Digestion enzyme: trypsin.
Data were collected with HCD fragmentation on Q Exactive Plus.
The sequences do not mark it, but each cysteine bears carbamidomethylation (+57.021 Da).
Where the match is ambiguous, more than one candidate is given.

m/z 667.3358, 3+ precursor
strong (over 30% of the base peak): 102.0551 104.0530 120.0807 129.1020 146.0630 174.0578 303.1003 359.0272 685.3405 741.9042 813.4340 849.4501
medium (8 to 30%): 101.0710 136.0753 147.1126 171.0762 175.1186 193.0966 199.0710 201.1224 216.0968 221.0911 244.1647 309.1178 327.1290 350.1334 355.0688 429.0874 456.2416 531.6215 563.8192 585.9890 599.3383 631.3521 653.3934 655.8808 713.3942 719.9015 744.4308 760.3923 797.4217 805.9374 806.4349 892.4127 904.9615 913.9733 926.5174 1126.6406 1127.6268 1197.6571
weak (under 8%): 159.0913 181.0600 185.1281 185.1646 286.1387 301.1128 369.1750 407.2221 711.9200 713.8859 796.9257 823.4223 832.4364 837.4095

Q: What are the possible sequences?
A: [+42.0106]-MESQGDLASLLKPFHER
Match confidence: almost certain

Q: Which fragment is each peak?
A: [(101.0710, "immonium Q"), (102.0551, "immonium E"), (104.0530, "immonium M"), (120.0807, "immonium F"), (146.0630, "a1"), (174.0578, "b1"), (175.1186, "y1"), (185.1281, "internal LA"), (201.1224, "internal SL"), (216.0968, "internal SQ"), (286.1387, "internal GDL"), (301.1128, "internal QGD"), (303.1003, "b2"), (407.2221, "y6++"), (563.8192, "y9++"), (599.3383, "y10++"), (655.8808, "y11++"), (685.3405, "y5"), (713.3942, "y12++"), (741.9042, "y13++"), (796.9257, "y14-H2O++"), (797.4217, "y14-NH3++"), (805.9374, "y14++"), (806.4349, "y14++ 13C"), (813.4340, "y6"), (849.4501, "y15++"), (904.9615, "y16-H2O++"), (913.9733, "y16++"), (926.5174, "y7"), (1126.6406, "y9")]

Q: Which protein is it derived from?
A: Uncharacterized protein (AXG93_3911s1130, A0A176W470), residues 1 to 17.